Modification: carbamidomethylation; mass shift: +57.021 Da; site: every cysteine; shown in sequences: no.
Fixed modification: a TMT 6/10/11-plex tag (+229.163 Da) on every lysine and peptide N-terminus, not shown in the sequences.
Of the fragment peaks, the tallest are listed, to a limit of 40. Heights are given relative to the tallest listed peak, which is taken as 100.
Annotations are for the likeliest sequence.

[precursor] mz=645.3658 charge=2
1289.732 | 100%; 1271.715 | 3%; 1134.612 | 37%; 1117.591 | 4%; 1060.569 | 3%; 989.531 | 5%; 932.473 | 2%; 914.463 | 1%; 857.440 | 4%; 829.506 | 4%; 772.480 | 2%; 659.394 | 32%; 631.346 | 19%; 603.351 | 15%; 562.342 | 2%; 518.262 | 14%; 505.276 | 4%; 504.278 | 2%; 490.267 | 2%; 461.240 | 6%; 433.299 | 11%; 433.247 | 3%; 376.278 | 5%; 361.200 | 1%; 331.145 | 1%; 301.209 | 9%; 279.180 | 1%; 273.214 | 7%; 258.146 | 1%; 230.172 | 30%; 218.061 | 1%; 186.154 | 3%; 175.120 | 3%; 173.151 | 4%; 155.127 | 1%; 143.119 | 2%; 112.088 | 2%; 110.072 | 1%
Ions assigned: 230.172: intact tag, 273.214: a1, 301.209: b1, 331.145: int(CGL), 376.278: y1, 433.247: a2, 433.299: y2, 461.240: b2, 490.267: a3, 518.262: b3, 562.342: y3, 603.351: a4, 631.346: b4, 659.394: y4, 772.480: y5, 829.506: y6, 857.440: b6, 914.463: b7, 989.531: y7, 1289.732: parent
Suggested sequence: ACGLPEGK - 99%
Modified residues: only the fixed ones
Formula: C50[13C]8H98N12[15N]2O16S
Backbone bonds with an ion: 7 of 7
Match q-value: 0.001
Neutral mass: 1288.717 Da
Residues the ladder does not order: none

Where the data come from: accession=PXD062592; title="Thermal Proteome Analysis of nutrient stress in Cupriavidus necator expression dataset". The sample is from Cupriavidus necator H16. Experimental condition: strain: H16; material: cells. enzyme=trypsin. Acquisition instrument: Q Exactive. Where isotope peaks gave a fragment's charge, it was converted to its singly charged m/z.